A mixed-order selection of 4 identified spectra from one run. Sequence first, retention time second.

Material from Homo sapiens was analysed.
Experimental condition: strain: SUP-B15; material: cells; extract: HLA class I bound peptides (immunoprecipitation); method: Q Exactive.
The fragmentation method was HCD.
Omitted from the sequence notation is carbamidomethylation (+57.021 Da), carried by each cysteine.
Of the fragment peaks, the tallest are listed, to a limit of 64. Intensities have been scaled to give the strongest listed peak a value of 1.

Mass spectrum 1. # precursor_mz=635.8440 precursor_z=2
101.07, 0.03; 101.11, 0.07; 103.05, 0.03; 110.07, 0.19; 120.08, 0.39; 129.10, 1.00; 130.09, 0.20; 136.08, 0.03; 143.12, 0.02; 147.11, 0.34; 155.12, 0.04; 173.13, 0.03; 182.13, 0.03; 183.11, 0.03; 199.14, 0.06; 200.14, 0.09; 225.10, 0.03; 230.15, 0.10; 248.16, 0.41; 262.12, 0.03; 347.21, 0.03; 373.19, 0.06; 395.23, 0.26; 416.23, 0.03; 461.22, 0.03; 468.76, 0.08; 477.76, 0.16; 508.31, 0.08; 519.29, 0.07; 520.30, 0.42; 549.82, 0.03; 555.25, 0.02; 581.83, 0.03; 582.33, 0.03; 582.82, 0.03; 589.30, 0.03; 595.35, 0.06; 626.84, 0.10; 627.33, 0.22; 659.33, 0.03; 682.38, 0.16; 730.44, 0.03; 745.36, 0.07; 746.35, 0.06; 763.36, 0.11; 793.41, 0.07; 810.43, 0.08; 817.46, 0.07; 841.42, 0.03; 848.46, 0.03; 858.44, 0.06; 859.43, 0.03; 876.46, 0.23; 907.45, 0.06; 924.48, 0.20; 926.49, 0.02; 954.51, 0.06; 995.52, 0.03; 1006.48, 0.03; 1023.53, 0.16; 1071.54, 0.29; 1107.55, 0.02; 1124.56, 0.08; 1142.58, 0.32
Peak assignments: 147.11 (y1) | 248.16 (y2) | 395.23 (y3) | 508.31 (y4) | 595.35 (y5) | 682.38 (y6) | 810.43 (y7) | 924.48 (y8) | 1071.54 (y9) | 1142.58 (y10) | 200.14 (b2) | 347.21 (b3) | 589.30 (b5) | 763.36 (b7) | 876.46 (b8) | 1023.53 (b9) | 1124.56 (b10) | 129.10 (y1-H2O) | 130.09 (y1-NH3) | 230.15 (y2-H2O) | 793.41 (y7-NH3) | 907.45 (y8-NH3) | 182.13 (b2-H2O) | 183.11 (b2-NH3) | 745.36 (b7-H2O) | 746.35 (b7-NH3) | 373.19 (b7-H2O++) | 858.44 (b8-H2O) | 859.43 (b8-NH3) | 1107.55 (b10-NH3) | 101.11 (a1) | 848.46 (a8) | 626.84 (p-H2O++) | 627.33 (p-NH3++) | 262.12 (internal-FN) | 461.22 (internal-AFNQ) | 101.07 (immonium Q) | 120.08 (immonium F)
Call: KAFNQSSIFTK, probability 0.99
Recorded at 33.9 min

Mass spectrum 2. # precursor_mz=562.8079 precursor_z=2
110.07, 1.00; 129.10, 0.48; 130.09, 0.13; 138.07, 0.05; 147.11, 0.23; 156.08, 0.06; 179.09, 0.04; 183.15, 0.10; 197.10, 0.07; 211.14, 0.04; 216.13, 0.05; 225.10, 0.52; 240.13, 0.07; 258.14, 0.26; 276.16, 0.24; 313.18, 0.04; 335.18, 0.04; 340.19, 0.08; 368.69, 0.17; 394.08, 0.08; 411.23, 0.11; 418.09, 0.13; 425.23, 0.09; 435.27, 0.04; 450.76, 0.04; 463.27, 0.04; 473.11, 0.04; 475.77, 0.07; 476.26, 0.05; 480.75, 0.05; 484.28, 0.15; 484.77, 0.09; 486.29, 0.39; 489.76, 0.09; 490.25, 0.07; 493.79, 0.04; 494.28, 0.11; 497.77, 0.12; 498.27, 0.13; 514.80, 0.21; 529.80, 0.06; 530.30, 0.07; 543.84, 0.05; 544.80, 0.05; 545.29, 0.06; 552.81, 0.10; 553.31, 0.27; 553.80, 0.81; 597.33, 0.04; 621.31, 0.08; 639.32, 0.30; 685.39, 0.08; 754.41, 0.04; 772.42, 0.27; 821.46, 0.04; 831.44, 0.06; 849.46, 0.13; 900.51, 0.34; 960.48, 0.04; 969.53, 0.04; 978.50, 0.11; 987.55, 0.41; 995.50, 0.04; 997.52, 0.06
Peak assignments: 147.11 (y1) | 276.16 (y2) | 486.29 (y4) | 685.39 (y6) | 772.42 (y7) | 900.51 (y8) | 450.76 (y8++) | 987.55 (y9) | 494.28 (y9++) | 225.10 (b2) | 639.32 (b6) | 368.69 (b7++) | 849.46 (b8) | 425.23 (b8++) | 978.50 (b9) | 489.76 (b9++) | 129.10 (y1-H2O) | 130.09 (y1-NH3) | 258.14 (y2-H2O) | 754.41 (y7-H2O) | 969.53 (y9-H2O) | 335.18 (b3-H2O) | 621.31 (b6-H2O) | 831.44 (b8-H2O) | 480.75 (b9-H2O++) | 197.10 (a2) | 821.46 (a8) | 553.80 (p-H2O++) | 183.15 (internal-PI-CO) | 211.14 (internal-PI) | 216.13 (internal-SK) | 340.19 (internal-PIE) | 110.07 (immonium H)
Call: HSKSAQPIEK, probability 0.99
Recorded at 4.2 min

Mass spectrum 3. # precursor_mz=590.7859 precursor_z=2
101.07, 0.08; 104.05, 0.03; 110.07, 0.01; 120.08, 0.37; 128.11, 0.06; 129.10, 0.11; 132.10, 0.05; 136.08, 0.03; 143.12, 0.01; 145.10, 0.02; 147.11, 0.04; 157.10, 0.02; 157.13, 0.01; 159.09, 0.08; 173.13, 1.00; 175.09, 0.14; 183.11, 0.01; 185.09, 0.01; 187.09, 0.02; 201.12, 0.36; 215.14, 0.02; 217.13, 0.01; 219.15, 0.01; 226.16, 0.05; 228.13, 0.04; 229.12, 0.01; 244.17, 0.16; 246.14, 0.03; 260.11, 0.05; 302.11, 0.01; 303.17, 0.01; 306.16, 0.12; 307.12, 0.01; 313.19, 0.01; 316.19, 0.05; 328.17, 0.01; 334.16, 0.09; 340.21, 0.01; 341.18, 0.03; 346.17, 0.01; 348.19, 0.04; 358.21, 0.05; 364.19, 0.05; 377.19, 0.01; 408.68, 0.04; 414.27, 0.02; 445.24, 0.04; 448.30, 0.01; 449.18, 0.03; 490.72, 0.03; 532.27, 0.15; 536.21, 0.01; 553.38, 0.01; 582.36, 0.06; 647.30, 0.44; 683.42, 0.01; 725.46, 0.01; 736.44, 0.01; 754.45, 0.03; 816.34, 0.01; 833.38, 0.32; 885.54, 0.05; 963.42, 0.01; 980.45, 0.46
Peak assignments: 147.11 (y1) | 244.17 (y2) | 358.21 (y3) | 445.24 (y4) | 532.27 (y5) | 647.30 (y6) | 833.38 (y7) | 980.45 (y8) | 201.12 (b2) | 348.19 (b3) | 129.10 (y1-H2O) | 226.16 (y2-H2O) | 341.18 (y3-NH3) | 816.34 (y7-NH3) | 408.68 (y7-NH3++) | 963.42 (y8-NH3) | 183.11 (b2-H2O) | 173.13 (a2) | 302.11 (internal-WN(+0.98)) | 306.16 (internal-FW-CO) | 334.16 (internal-FW) | 449.18 (internal-FWN(+0.98)) | 536.21 (internal-FWN(+0.98)S) | 120.08 (immonium F) | 159.09 (immonium W)
Call: TVFWN(+0.98)SSNPK, probability 0.99
Recorded at 43.8 min

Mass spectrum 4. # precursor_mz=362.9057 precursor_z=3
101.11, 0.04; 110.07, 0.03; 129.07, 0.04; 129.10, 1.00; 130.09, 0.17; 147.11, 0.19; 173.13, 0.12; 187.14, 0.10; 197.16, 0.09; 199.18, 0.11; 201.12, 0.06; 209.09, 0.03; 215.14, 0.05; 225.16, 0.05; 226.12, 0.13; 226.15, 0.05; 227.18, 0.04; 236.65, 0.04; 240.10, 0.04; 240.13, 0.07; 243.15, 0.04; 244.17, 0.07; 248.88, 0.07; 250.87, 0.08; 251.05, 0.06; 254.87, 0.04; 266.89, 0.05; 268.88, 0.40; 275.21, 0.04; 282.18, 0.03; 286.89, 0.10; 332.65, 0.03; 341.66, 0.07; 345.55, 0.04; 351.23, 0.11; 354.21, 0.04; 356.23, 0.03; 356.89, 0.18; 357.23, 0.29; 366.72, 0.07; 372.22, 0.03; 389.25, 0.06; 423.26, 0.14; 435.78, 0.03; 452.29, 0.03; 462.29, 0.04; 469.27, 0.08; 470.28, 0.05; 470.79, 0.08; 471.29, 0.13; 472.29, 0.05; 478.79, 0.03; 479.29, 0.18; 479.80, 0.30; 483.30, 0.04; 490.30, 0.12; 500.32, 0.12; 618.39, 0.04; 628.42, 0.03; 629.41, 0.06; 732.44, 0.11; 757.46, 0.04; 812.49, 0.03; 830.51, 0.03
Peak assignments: 147.11 (y1) | 275.21 (y2) | 389.25 (y3) | 490.30 (y4) | 618.39 (y5) | 732.44 (y6) | 366.72 (y6++) | 423.26 (y7++) | 479.80 (y8++) | 812.49 (b7) | 129.10 (y1-H2O) | 130.09 (y1-NH3) | 372.22 (y3-NH3) | 472.29 (y4-H2O) | 236.65 (y4-H2O++) | 471.29 (y8-NH3++) | 225.16 (b2-NH3) | 452.29 (b4-NH3) | 226.15 (b4-H2O++) | 462.29 (b8-NH3++) | 101.11 (a1) | 357.23 (p-NH3+++) | 356.23 (internal-LNK)
Call: KLLNKTNKK, probability 0.99
Recorded at 0.2 min